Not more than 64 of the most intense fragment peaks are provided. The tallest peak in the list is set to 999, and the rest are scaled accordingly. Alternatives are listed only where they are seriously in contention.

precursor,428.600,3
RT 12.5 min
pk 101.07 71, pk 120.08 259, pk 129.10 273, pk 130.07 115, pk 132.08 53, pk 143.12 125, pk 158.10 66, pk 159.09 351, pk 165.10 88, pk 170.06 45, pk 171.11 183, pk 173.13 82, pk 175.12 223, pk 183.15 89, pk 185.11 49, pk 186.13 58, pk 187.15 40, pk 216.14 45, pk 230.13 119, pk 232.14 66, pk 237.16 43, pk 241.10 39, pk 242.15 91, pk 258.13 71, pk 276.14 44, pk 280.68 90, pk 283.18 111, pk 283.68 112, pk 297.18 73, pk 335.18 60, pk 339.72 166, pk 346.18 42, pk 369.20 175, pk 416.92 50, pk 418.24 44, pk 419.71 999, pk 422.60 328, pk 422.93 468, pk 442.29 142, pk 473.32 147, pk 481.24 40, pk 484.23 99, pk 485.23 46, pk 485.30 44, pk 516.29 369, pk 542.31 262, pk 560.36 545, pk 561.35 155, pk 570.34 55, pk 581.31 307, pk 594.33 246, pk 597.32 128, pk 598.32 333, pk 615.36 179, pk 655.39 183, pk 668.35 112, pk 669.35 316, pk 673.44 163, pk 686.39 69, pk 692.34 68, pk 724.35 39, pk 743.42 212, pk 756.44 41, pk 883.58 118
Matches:
  QSGKPIISGLKR	0.80
  something unlisted	0.20
Observed mass: 1282.778 Da
Fragment assignments: 560.36 (y5) | 422.93 (precursor-NH3^3) | 422.60 (precursor-H2O^3) | 594.33 (b6-NH3) | 175.12 (y1) | 673.44 (y6) | 473.32 (y4) | 442.29 (y8^2) | 883.58 (y8) | 283.18 (int(GKP)) | 280.68 (y5^2) | 297.18 (b6-H2O^2) | 101.07 (a1) | 158.10 (y1-NH3) | 237.16 (y4^2) | 481.24 (b5-NH3)

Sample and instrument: The sample: material: cells; genotype: wild type; treatment: electron donor: ethanol; dose: 20 mM; medium: sulfate basal medium with cobalt and vitamin B12; time: mid-exponential phase. Digested with trypsin. Run on Orbitrap Exploris 480, fragmented with HCD.